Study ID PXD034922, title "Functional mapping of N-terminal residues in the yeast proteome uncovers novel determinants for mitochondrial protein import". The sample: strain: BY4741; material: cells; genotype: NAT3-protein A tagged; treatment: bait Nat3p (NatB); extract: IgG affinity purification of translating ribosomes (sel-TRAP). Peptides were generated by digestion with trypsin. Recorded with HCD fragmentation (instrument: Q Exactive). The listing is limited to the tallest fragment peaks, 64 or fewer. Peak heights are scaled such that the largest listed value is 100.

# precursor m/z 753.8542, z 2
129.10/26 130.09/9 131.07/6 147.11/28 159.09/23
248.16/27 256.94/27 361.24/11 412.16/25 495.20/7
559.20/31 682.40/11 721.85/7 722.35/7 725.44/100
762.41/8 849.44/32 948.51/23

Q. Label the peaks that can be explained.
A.
129.10,y1-H2O
130.09,y1-NH3
147.11,y1
159.09,imm(W)
248.16,y2
361.24,y3
412.16,b3
495.20,b4-CH4SO
559.20,b4
762.41,y6
849.44,y7
948.51,y8

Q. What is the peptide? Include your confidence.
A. (pyro)-QNWM(ox)VSHTYLTK - 99%